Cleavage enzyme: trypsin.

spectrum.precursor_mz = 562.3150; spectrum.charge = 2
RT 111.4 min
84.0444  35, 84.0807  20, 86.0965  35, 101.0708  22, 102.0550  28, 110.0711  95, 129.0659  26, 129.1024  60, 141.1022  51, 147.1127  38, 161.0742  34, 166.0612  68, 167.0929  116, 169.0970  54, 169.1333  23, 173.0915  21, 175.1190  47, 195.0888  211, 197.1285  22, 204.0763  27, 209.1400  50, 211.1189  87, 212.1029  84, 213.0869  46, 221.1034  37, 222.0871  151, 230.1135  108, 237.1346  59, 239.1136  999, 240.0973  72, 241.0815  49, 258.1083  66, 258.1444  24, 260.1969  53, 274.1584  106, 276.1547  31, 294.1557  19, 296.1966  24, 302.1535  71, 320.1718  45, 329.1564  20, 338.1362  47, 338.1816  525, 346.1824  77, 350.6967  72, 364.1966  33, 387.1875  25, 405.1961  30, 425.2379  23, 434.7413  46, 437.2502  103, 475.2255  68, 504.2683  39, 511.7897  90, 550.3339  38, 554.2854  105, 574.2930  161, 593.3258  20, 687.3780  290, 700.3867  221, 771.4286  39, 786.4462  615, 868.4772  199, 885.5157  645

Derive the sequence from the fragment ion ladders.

The precursor is at m/z 562.3150, its charge is 2+, and its neutral mass is 1122.615 Da.

Here is the y series, read from the C-terminus and starting from water plus a proton (19.018):
y1 175.1190: +156.1012 = R
y3 346.1824: +171.0634 = possibly G + N
y4 475.2255: +129.0431 = E
y5 574.2930: +99.0675 = V
y6 687.3780: +113.0850 = L/I
y7 786.4462: +99.0682 = V
y8 885.5157: +99.0695 = V
Subtracting the last y ion from MH+: 238.11 = possibly H + T

b ladder from the N-terminus, baseline proton = 1.007:
b2 239.1136: +238.1063 = possibly H + T
b3 338.1816: +99.0680 = V
b4 437.2502: +99.0686 = V
b5 550.3339: +113.0837 = L/I

The steps fix [238.1063]VVLVE[171.0634]R, where a mass stands for residues that they leave open. Each L may be isoleucine.

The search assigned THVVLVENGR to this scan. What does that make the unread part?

Gap 238.1063 -> TH (238.107)
Gap 171.0634 -> NG (171.064)
The peptide's calculated mass is 1122.615 Da.

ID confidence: high, 99%
Marked peaks:
m/z 84.0444: imm E-H2O
m/z 86.0965: imm L/I
m/z 102.0550: imm E
m/z 110.0711: imm H
m/z 175.1190: y1
m/z 209.1400: internal-HV-CO
m/z 211.1189: a2
m/z 221.1034: b2-H2O
m/z 237.1346: internal-HV
m/z 239.1136: b2
m/z 320.1718: b3-H2O
m/z 329.1564: y3-NH3
m/z 338.1816: b3
m/z 346.1824: y3
m/z 437.2502: b4
m/z 475.2255: y4
m/z 511.7897: y9 2+
m/z 550.3339: b5
m/z 574.2930: y5
m/z 687.3780: y6
m/z 786.4462: y7
m/z 885.5157: y8